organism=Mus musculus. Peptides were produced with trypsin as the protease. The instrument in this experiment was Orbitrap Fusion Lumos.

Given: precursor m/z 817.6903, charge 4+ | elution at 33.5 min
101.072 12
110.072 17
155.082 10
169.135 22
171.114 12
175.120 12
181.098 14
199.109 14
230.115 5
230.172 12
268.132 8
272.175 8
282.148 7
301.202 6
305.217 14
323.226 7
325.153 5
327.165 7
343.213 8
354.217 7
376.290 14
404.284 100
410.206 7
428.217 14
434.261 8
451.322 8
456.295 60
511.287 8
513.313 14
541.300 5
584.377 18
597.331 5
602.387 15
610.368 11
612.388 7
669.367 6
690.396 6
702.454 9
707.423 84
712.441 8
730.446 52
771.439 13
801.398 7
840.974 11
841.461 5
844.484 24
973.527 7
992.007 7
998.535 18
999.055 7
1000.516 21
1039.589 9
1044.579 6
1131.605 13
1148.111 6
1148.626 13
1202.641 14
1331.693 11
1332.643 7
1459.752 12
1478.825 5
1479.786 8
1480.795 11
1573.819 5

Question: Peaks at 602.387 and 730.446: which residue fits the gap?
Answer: Difference 128.059, in line with glutamine (Q) (residue mass 128.059).

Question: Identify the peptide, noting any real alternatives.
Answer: (tmtpro)-VPTQPTSGPVPTTQIQEASAEHPPAVAPR - confident

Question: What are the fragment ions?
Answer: b1 404.284, y7 707.423, b4 730.446, y8 844.484, y19++ 1000.516, b3-H2O 584.377, b7-NH3 998.535, imm. H 110.072, b3 602.387, int(TQPT) 428.217, a1 376.290, y5 513.313, int(PT-H2O) 181.098, whole tag 305.217, y12 1202.641, int(PT) 199.109, y11 1131.605, y1 175.120, int(AV) 171.114, imm. Q 101.072, y14 1459.752, y13 1331.693, y6 610.368, int(GP) 155.082, a4 702.454, b4-H2O 712.441, y2 272.175, y3 343.213, y19-NH3++ 992.007, y7++ 354.217, y9 973.527, y10 1044.579, y7-NH3 690.396, int(TQ) 230.115, int(PTTQI) 541.300